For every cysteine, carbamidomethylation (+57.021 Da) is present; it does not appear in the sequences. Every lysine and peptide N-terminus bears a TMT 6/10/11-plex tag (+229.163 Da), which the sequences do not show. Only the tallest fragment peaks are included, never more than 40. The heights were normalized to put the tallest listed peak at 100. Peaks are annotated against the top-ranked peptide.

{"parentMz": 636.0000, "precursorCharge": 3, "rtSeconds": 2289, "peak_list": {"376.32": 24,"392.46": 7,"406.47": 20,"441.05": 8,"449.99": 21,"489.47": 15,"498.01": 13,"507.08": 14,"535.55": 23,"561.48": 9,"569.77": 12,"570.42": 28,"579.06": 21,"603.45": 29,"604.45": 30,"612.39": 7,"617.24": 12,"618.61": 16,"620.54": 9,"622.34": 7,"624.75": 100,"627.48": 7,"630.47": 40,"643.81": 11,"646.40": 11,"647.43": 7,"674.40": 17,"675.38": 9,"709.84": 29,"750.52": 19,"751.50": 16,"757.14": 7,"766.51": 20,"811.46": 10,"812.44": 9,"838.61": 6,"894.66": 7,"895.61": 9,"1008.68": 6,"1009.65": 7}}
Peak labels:
376.32 y1+
489.47 y2+
603.45 y3+
750.52 y4+
894.66 y6+
1008.68 y7+
617.24 y9++
811.46 b5+
406.47 b5++
507.08 b7++
535.55 b8++
579.06 b9++
498.01 b7-H2O++
569.77 b9-H2O++
757.14 b12-H2O++
646.40 a4+
449.99 b6++ or y10+++
674.40 b4+ or y10++
630.47 precursor-H2O+++
Ranked matches:
* QNSDHSNGSFNLK, 0.99
Modifications: only the fixed ones
Chemical formula: C75[13C]8H130N22[15N]2O27
Precursor error: +1.9 ppm
Matched intensity: 48%
Source protein: Transcription initiation factor IIE subunit beta (GTF2E2, P29084)
Location: 53-65
Observed mass: 1904.978 Da

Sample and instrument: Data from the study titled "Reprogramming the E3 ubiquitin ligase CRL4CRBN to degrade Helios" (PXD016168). The origin of the sample is Homo sapiens. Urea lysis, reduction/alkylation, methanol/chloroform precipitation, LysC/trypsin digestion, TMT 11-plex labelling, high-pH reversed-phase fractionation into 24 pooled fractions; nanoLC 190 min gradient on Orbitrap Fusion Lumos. The sample: run type: fraction series; strain: Jurkat; material: cells; health: T-cell acute lymphoblastic leukemia cell line; time: 4 hours; tmt channels: vehicle (DMSO) x3, ALV1 1 µM, ALV2 1 µM; fraction: 20. enzyme=trypsin. The instrument was Orbitrap Fusion Lumos, and the fragmentation method was CID. Fragment tolerance: 0.5 m/z.